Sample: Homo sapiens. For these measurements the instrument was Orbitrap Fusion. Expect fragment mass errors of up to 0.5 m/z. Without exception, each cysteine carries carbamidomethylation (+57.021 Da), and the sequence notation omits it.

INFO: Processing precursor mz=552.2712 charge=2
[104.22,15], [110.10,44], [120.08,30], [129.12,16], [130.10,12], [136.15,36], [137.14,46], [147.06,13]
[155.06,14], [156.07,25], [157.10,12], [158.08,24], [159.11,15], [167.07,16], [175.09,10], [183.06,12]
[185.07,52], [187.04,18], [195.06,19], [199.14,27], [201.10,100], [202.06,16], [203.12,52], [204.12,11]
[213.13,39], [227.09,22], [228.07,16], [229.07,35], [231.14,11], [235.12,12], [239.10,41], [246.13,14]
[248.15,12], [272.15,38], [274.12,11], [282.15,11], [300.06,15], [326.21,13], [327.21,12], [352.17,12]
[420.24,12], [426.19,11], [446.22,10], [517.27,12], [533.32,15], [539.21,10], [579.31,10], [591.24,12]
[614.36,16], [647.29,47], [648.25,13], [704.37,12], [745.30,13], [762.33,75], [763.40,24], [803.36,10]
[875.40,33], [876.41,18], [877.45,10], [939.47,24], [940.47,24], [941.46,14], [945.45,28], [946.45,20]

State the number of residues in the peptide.
Residue count: 9.

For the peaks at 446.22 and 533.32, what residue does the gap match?
A difference of 87.10 is observed; it matches serine (S), residue mass 87.03.

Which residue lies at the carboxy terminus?
R = arginine.

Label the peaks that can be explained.
185.07 -> y1, 446.22 -> y3, 533.32 -> y4, 647.29 -> y5, 762.33 -> y6, 875.40 -> y7, 229.07 -> b2, 167.07 -> y1-18, 282.15 -> y2-17, 745.30 -> y6-17, 201.10 -> a2, 120.08 -> Imm-F, 648.25 -> y5 iso1, 763.40 -> y6 iso1, 876.41 -> y7 iso1

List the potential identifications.
DLIDNSFNR(+10.01)
Conf.: almost certain, 99%
Other contenders: nothing close

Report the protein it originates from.
pre-rRNA 2'-O-ribose RNA methyltransferase FTSJ3 (FTSJ3, Q8IY81), residues 683 to 691.

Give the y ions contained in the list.
y1, y3, y4, y5, y6 and y7.

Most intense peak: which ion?
m/z 201.10 is a2: the first 2 residues (DL), charge 1+, minus CO.

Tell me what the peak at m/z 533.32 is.
The ion observed at m/z 533.32 is y4. It represents the last 4 residues (SFNR), charge 1+.